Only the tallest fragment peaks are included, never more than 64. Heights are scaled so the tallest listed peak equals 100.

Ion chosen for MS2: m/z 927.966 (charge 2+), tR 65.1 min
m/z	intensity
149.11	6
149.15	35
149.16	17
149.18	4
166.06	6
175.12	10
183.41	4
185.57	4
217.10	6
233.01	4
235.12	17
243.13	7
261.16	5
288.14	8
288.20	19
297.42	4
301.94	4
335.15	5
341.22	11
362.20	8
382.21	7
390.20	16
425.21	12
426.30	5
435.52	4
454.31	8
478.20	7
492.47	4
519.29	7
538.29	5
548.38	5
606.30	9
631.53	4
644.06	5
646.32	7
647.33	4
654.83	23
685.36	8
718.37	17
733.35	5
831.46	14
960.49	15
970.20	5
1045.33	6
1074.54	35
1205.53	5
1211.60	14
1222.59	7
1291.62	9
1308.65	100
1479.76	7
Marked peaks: 175.12 is y1 +R; 335.15 is y2 +C(cam); 647.33 is y5 +AQI; 718.37 is y6 +A; 831.46 is y7 +I; 960.49 is y8 +E; 1074.54 is y9 +N; 1211.60 is y10 +H; 606.30 is y10²⁺; 1308.65 is y11 +P; 654.83 is y11²⁺; 1291.62 is y11-NH3; 646.32 is y11-NH3²⁺; 217.10 is b2-H2O; 288.14 is b3-H2O; 235.12 is PH internal; 243.13 is EI internal
Candidate: FSAAGLPHNEIAAQIC(cam)R
P(correct): 99%
Other contenders: nothing close
Modifications: carbamidomethylation on C16
Calculated monoisotopic mass: 1853.9207 Da
Matched intensity: 53%
Precursor neutral mass: 1853.917 Da

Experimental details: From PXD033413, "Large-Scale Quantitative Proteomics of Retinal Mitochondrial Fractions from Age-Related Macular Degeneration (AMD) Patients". Sample: Homo sapiens. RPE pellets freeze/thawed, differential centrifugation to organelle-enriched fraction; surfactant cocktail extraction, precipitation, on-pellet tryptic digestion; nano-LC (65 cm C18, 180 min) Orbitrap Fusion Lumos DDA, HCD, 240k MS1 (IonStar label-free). Experimental condition: material: retinal pigment epithelium, organelle-enriched fraction; clinical group: no AMD (Minnesota Grading System stage 1). The digestion used trypsin. What were the spectra measured on? Orbitrap Fusion Lumos.